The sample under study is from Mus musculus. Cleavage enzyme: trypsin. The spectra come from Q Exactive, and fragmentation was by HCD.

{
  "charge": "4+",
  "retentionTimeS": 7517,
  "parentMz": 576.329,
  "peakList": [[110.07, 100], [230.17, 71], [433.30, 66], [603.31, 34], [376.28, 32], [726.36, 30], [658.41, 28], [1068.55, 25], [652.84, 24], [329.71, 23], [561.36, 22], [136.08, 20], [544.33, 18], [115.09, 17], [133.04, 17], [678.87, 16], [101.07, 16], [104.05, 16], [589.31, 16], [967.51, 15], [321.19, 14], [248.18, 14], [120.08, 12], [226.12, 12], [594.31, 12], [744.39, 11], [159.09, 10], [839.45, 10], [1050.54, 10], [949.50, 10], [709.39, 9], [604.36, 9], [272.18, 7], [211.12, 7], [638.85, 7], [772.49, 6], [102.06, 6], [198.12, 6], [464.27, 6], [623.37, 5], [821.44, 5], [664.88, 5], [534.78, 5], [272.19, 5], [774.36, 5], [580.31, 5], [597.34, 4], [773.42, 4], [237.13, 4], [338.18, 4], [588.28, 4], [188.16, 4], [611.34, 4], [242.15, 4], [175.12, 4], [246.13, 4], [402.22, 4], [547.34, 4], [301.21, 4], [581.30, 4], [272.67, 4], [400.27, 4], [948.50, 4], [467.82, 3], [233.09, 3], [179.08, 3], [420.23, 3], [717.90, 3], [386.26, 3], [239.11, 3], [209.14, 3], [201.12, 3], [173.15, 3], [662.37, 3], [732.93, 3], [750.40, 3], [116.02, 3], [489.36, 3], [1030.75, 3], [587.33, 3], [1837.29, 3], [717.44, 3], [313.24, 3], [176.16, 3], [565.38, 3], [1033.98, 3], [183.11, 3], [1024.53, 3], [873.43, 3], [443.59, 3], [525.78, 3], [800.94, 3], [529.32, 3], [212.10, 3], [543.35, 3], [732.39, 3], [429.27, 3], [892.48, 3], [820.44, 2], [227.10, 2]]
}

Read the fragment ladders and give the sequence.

Neutral mass 2301.287 Da (precursor m/z 576.329, 4+).

y series, C-terminal end first, starting from the mass of water plus a proton (19.018):
y1 376.28: +357.26 = K(+229.16)
y2 433.30: +57.02 = G
y3 561.36: +128.06 = Q
y4 658.41: +97.05 = P
Gap between the last y ion and the whole peptide (MH+): 1643.88 = an unresolved gap

Stepping through the b ions from the N-terminus, beginning from a proton (1.007):
b1 301.21: +300.20 = A with the terminal +229.16
b2 464.27: +163.06 = Y
b3 611.34: +147.07 = F
b4 726.36: +115.02 = D
b5 839.45: +113.09 = L/I
b6 967.51: +128.06 = Q
b7 1068.55: +101.04 = T

Across the two ladders, b 1068.55 to the complement of y 658.41: 576.34 = an unresolved gap

Result: [TMT6plex]-AYFDLQT{576.34}PQGK[TMT6plex], incomplete where a mass is shown. Leu and Ile weigh the same, so both are written L.

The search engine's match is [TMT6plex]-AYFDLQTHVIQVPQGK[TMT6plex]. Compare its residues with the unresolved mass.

- HVIQV: calculated 576.338, observed 576.34
The peptide's calculated mass is 2301.289 Da.

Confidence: very strong
Matched peaks:
  376.28 y1
  433.30 y2
  561.36 y3
  658.41 y4
  329.71 y4^2+
  301.21 b1
  464.27 b2
  611.34 b3
  726.36 b4
  839.45 b5
  967.51 b6
  1068.55 b7
  603.31 b8^2+
  652.84 b9^2+
  709.39 b10^2+
  773.42 b11^2+
  543.35 y3-H2O
  544.33 y3-NH3
  272.67 y3-NH3^2+
  321.19 y4-NH3^2+
  821.44 b5-H2O
  949.50 b6-H2O
  1050.54 b7-H2O
  594.31 b8-H2O^2+
  198.12 internal PQ-CO
  209.14 internal HV-CO
  211.12 internal TH-CO
  226.12 internal PQ
  237.13 internal HV
  239.11 internal TH
  242.15 internal LQ
  338.18 internal THV
  101.07 imm. Q
  110.07 imm. H
  120.08 imm. F
  136.08 imm. Y
  230.17 cleaved tag